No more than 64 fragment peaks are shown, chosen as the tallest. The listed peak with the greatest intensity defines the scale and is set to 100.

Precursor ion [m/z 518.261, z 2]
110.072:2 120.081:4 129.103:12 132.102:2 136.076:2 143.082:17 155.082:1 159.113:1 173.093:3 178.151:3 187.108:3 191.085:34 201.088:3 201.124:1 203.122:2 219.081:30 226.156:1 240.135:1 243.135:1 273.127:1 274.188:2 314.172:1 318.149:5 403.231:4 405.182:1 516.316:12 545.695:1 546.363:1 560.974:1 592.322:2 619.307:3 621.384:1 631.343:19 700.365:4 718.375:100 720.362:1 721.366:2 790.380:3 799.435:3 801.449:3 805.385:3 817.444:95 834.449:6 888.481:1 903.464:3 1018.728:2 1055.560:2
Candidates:
  SMVSDIERV | firm, 99%
Theoretical neutral mass: 1034.5066 Da; Taxon: Homo sapiens; Measured neutral mass: 1034.507 Da; Order taken from the database: S1-M2, R8-V9
Peak assignments: 274.188 = y_2, 403.231 = y_3, 516.316 = y_4, 631.343 = y_5, 718.375 = y_6, 817.444 = y_7, 219.081 = b_2, 318.149 = b_3, 405.182 = b_4, 700.365 = y_6-H2O, 799.435 = y_7-H2O, 191.085 = a_2, 159.113 = internal VS-CO, 187.108 = internal VS, 243.135 = internal IE

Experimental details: Species sampled: Homo sapiens. The sample: strain: ECN90 beta-cell line; material: pancreatic beta cells; treatment: interferon-alpha; fraction: even HPLC fractions pool. No digest: the peptides were measured without adding a protease. The instrument in this experiment was Q Exactive HF.